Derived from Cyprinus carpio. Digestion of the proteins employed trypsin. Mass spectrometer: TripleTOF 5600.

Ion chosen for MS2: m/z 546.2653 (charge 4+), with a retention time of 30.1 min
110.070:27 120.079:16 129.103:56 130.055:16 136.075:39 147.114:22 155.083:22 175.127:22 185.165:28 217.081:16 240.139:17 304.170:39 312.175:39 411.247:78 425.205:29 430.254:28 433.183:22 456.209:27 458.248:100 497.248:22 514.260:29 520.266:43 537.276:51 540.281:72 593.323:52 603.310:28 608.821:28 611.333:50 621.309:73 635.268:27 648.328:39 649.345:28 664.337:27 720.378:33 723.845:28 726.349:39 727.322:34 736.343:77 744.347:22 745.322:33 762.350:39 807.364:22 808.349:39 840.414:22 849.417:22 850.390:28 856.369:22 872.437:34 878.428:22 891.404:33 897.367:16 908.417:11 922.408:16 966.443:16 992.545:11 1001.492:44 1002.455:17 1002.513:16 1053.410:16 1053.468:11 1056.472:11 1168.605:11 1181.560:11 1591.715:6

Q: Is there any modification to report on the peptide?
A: None.

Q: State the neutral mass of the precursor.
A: The neutral mass is 2181.032 Da, from (m/z − 1.00728) × 4.

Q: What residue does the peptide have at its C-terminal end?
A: Arginine (R)

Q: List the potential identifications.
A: RFPGYDTESKEFNAEVHR [0.99]

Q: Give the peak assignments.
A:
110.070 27 immonium H
120.079 16 immonium F
129.103 56 unknown
130.055 16 unknown
136.075 39 immonium Y
147.114 22 unknown
155.083 22 internal PG
175.127 22 unknown
185.165 28 unknown
217.081 16 internal DT
240.139 17 unknown
304.170 39 unknown
312.175 39 y2
411.247 78 y3
425.205 29 unknown
430.254 28 a4
433.183 22 unknown
456.209 27 unknown
458.248 100 b4
497.248 22 unknown
514.260 29 unknown
520.266 43 unknown
537.276 51 unknown
540.281 72 y4
593.323 52 y5-H2O
603.310 28 b5-H2O
608.821 28 unknown
611.333 50 y5
621.309 73 b5
635.268 27 unknown
648.328 39 unknown
649.345 28 unknown
664.337 27 unknown
720.378 33 unknown
723.845 28 y12^2+
726.349 39 unknown
727.322 34 unknown
736.343 77 b6
744.347 22 unknown
745.322 33 unknown
762.350 39 unknown
807.364 22 unknown
808.349 39 unknown
840.414 22 unknown
849.417 22 unknown
850.390 28 unknown
856.369 22 unknown
872.437 34 y7
878.428 22 unknown
891.404 33 y15^2+
897.367 16 unknown
908.417 11 unknown
922.408 16 unknown
966.443 16 b8
992.545 11 unknown
1001.492 44 y8
1002.455 17 unknown
1002.513 16 unknown
1053.410 16 unknown
1053.468 11 b9
1056.472 11 unknown
1168.605 11 unknown
1181.560 11 b10
1591.715 6 unknown